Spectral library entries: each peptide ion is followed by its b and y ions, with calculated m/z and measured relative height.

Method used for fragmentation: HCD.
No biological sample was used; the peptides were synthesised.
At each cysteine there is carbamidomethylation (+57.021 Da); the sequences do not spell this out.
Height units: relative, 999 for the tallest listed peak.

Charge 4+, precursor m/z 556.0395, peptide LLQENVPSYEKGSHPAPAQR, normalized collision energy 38
175.119 117 y1
227.175 130 b2
236.137 92 y4^2
303.178 21 y2
320.182 76 y6^2
355.234 30 b3
374.215 42 y3
388.712 23 y7^2
447.562 5 y12^3
460.738 40 y9^2
471.267 756 y4
476.572 7 y13^3
508.923 138 y14^3
524.786 153 y10^2
542.305 132 y5
584.297 21 b16^3
589.307 67 y11^2
598.320 24 b5
639.357 999 y6
670.839 112 y12^2
714.355 179 y13^2
762.881 613 y14^2
776.416 141 y7
812.416 43 y15^2
863.448 74 y8
920.470 292 y9
1048.565 96 y10
1177.607 45 y11
1340.671 10 y12
1427.703 17 y13
1524.755 15 y14

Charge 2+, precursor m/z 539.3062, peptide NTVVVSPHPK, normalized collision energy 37
147.113 40 y1
216.098 736 b2
244.166 504 y2
315.166 404 b3
332.692 8 y6^2
381.224 244 y3
382.227 42 y7^2
414.235 94 b4
431.761 6 y8^2
478.277 477 y4
513.303 5 b5
565.309 386 y5
600.335 4 b6
664.378 705 y6
763.446 999 y7
834.447 4 b8
862.515 465 y8
963.562 9 y9

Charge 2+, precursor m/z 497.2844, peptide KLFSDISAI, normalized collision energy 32
132.102 999 y1
203.139 391 y2
242.186 31 b2
290.171 41 y3
389.255 75 b3
396.219 28 b7^2
476.287 60 b4
591.314 591 b5
704.398 232 b6
791.430 269 b7
862.467 271 b8

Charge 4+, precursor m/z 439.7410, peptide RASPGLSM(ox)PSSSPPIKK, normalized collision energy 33
147.113 105 y1
206.619 7 b4^2
228.146 32 b2
235.130 13 b5^2
243.176 9 y4^2
275.208 159 y2
291.672 11 b6^2
291.702 114 y5^2
314.187 53 y9^3
315.178 267 b3
335.188 42 b7^2
363.199 6 y10^3
378.734 9 y7^2
388.292 50 y3
408.705 7 b8^2
412.230 8 b4
422.250 28 y8^2
469.252 999 b5
470.777 447 y9^2
485.345 296 y4
500.748 6 b10^2
544.294 25 y10^2
582.336 254 b6
582.397 225 y5
587.810 15 y11^2
756.461 181 y7
816.403 55 b8
843.493 239 y8
940.546 225 y9

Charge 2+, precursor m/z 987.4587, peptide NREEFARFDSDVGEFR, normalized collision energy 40
175.119 415 y1
271.151 160 b2
322.187 730 y2
400.194 85 b3
451.230 31 y3
508.251 95 y4
529.237 154 b4
583.273 203 b9^2
607.320 999 y5
626.789 15 b10^2
676.305 88 b5
684.302 221 b11^2
722.347 40 y6
723.344 27 y12^2
747.342 71 b6
762.347 19 b13^2
787.865 31 y13^2
809.379 399 y7
826.869 61 b14^2
852.387 35 y14^2
900.403 45 b15^2
903.443 17 b7
924.406 70 y8
1050.512 33 b8
1071.474 115 y9
1165.538 50 b9
1227.575 15 y10
1252.571 26 b10
1367.597 26 b11

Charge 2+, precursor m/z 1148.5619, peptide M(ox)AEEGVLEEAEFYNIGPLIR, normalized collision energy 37
175.119 597 y1
219.080 873 b2
288.203 88 y2
348.122 784 b3
477.165 151 b4
498.340 366 y4
534.186 191 b5
555.361 999 y5
633.255 128 b6
668.445 264 y6
782.488 403 y7
945.552 435 y8
1092.620 655 y9
1221.663 433 y10
1292.700 760 y11
1421.742 809 y12
1550.785 934 y13
1663.869 860 y14
1819.959 317 y16
1949.001 119 y17

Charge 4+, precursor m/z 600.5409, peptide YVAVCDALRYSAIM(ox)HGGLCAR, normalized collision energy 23
175.119 4 y1
263.139 130 b2
334.176 25 b3
385.690 8 y7^2
459.208 3 y8^2
503.247 3 y13^3
519.271 3 y4
551.268 4 y10^2
564.620 12 y15^3
576.292 7 y5
594.784 3 y11^2
602.963 10 y16^3
633.314 12 y6
656.306 99 y17^3
685.332 2 b12^2
689.329 115 y18^3
713.008 999 y19^3
746.031 73 y20^3
770.373 13 y7
846.427 4 y15^2
983.956 4 y17^2

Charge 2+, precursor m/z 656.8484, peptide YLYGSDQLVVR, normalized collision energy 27
175.119 65 y1
274.187 79 y2
277.155 489 b2
307.703 3 y5^2
365.216 2 y6^2
373.256 69 y3
408.732 6 y7^2
437.243 4 y8^2
440.218 35 b3
486.340 50 y4
497.239 15 b4
518.775 296 y9^2
575.317 41 y10^2
584.271 5 b5
614.398 113 y5
699.298 2 b6
729.425 78 y6
816.457 164 y7
827.357 5 b7
873.479 628 y8
940.441 4 b8
1036.542 999 y9
1039.510 4 b9
1149.626 45 y10